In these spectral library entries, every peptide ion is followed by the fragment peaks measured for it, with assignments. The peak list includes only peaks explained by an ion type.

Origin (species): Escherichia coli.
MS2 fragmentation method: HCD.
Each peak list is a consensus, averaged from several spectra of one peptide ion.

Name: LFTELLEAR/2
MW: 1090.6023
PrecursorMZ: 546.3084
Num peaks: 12
120.08 93 immonium F
175.12 25 y(1)
233.17 70 a(2)
246.16 24 y(2)
261.16 25 b(2)
375.20 12 y(3)
480.76 14 y(8)-H2O 2+
488.29 24 y(4)
601.37 36 y(5)
730.41 26 y(6)
831.46 100 y(7)
978.53 15 y(8)
Match confidence: near certain

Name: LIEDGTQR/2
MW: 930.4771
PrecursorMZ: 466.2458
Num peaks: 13
74.06 8 immonium T
84.04 8 immonium E-H2O
86.10 100 immonium L/I
102.06 7 immonium E
175.12 15 y(1)
199.18 66 a(2)
227.18 14 b(2)
286.15 3 y(2)-NH3
461.25 19 y(4)
576.27 13 y(5)
687.30 6 y(6)-H2O
705.31 54 y(6)
818.40 7 y(7)
Match confidence: near certain

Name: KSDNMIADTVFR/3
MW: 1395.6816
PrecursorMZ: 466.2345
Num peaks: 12
104.05 52 immonium M
120.08 56 immonium F
175.12 83 y(1)
322.19 32 y(2)
421.26 34 y(3)
445.20 33 b(4)
522.30 75 y(4)
559.22 51 b(5)-NH3
576.24 83 b(5)
637.33 47 y(5)
690.35 23 y(6)-H2O
708.37 100 y(6)
Match confidence: near certain

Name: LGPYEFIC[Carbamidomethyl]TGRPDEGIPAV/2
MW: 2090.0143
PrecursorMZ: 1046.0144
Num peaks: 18
286.18 100 y(3)
390.16 7 PYE internal
447.19 7 GPYE internal
560.27 6 b(5)
707.34 10 b(6)
846.88 8 b(15) 2+
847.39 9 b(15) 2+ isotope
903.93 7 y(16)-NH3 2+
1010.54 7 y(10)
1111.58 8 y(11)
1271.61 24 y(12)
1294.63 12 b(11)
1384.69 13 y(13)
1531.76 17 y(14)
1660.80 9 y(15)
1692.78 7 b(15)
1777.86 19 a(16)
1805.86 55 b(16)
Match confidence: near certain

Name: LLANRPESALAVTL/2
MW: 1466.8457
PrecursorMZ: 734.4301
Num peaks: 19
132.10 11 y(1)
173.13 10 VT-CO internal
199.18 21 a(2)
201.12 47 VT internal
215.14 14 y(2)-H2O
227.18 16 b(2)
233.15 77 y(2)
467.76 9 b(9)-H2O 2+
476.77 37 b(9) 2+
533.31 17 b(10) 2+
568.36 9 b(5)
568.83 10 b(11) 2+
952.52 62 b(9)
1037.61 15 a(10)
1065.61 38 b(10)
1108.65 29 a(11)
1136.64 100 b(11)
1207.72 43 a(12)
1235.71 38 b(12)
Match confidence: near certain